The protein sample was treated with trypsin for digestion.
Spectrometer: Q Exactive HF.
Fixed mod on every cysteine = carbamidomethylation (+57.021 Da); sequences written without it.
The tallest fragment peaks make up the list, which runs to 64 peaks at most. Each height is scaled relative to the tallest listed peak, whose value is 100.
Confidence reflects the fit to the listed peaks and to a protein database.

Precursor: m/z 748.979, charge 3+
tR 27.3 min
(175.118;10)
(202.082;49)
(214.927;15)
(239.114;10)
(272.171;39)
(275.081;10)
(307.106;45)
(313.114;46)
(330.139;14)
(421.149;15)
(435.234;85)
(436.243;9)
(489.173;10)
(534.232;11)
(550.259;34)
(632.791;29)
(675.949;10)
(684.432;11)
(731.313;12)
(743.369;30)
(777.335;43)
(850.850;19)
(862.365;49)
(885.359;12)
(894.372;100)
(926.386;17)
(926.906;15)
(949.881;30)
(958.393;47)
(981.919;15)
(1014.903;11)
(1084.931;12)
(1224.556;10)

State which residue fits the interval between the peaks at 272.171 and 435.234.
The interval measures 163.063 and matches tyrosine (Y), residue mass 163.063.

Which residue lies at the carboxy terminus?
R, that is, arginine.

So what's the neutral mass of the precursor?
First m/z − 1.00728, then × 3: 2243.915 Da.

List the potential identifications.
1) SNQQSM[Oxidation]CETNLRDDDYPR, 0.99

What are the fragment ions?
y1 = 175.118 | b2 = 202.082 | y2 = 272.171 | b3-17 = 313.114 | b3 = 330.139 | y3 = 435.234 | y4 = 550.259 | y10^2 = 632.791 | y12^2 = 777.335 | y13^2 = 850.850 | y14-64^2 = 862.365 | y14-18^2 = 885.359 | y14^2 = 894.372 | y15-17^2 = 949.881 | y15^2 = 958.393

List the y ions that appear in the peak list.
y1, y2, y3, y4, y10, y12, y13, y14 and y15.

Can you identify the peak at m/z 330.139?
The peak at m/z 330.139 comes from b3, that is, the first 3 residues (SNQ), charge 1+.

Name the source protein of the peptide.
Uncharacterized protein (A0A7M7H8W7), residues 234 to 251; it is shared, with other genes numbering 1.

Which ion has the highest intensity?
The peak at m/z 894.372 belongs to y14^2, i.e. the last 14 residues (SMCETNLRDDDYPR), charge 2+.